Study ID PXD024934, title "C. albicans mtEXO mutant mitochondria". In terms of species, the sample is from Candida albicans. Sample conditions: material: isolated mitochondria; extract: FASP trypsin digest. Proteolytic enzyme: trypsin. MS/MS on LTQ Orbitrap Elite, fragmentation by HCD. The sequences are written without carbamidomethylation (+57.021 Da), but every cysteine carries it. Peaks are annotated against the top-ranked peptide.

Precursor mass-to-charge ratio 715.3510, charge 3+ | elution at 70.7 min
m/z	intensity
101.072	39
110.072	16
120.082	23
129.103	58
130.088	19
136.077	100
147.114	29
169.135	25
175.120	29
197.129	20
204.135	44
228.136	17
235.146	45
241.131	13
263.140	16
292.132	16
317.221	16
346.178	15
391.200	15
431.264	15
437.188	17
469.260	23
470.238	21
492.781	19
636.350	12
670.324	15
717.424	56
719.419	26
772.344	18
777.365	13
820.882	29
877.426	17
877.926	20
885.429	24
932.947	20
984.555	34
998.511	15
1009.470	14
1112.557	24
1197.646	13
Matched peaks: 101.072 Q immonium; 120.082 F immonium; 136.077 Y immonium; 175.120 y1; 235.146 a2; 263.140 b2; 391.200 b3; 636.350 y5; 777.365 y14^2+; 820.882 y15^2+; 877.426 y16^2+; 877.926 y16^2+ M+1; 932.947 b17-H2O^2+; 1009.470 y8
Rank 1: VYQLSSQSGGKEEDNIFSR (confidence 90%)
Calculated monoisotopic mass: 2143.0182 Da; Matched intensity: 39%; Protein: Nuclear control of ATPase protein 2 (CAALFM_C303510CA, A0A1D8PJP3); Residues: 209-227; Protein's organism: Candida albicans
Probable co-eluting peptide: TRPDGMNIINIGK [z=2] - 147.114 y1; 204.135 y2; 317.221 y3; 431.264 y4; 470.238 b4; 772.344 b7; 885.429 b8; 998.511 b9; 1112.557 b10